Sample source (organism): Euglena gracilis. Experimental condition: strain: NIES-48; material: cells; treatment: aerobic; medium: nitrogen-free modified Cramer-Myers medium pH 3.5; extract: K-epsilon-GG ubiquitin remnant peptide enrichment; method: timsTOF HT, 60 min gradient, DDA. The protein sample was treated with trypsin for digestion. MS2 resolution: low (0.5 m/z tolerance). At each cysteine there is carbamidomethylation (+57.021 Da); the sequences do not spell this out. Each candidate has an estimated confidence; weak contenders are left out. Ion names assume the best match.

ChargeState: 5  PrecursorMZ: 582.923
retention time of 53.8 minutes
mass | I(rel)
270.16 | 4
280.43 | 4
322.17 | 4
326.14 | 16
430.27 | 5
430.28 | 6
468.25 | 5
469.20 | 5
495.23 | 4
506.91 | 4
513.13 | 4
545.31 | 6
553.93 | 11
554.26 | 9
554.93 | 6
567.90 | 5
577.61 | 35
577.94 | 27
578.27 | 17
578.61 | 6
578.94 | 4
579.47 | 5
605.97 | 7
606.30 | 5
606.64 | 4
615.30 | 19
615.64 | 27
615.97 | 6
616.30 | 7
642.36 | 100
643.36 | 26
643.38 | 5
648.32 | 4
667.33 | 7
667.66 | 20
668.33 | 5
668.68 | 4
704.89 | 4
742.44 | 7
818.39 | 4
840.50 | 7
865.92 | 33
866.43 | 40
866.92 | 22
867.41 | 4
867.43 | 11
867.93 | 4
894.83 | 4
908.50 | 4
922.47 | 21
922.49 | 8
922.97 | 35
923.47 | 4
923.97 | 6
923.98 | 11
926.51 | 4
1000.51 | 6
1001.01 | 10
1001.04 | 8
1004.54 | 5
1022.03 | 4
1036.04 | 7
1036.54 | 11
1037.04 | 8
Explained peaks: y4 at 430.28; y5 at 545.31; b14(3+) at 554.26; b15(3+) at 577.61; b16(3+) at 615.64; y6 at 642.36; y6 iso1 at 643.36; b18(3+) at 667.66; b15(2+) at 866.43; b16(2+) at 922.97; b18(2+) at 1001.01; b19(2+) at 1036.54
ID: M[+15.9949]RVSEVYHGRLAMLAIVGAVVPDILGK
Probability correct: 0.80
Runners-up: MRVSEVYHGRLAM[+15.9949]LAIVGAVVPDILGK 0.10
Localization is not certain.
Measured neutral mass: 2909.579 Da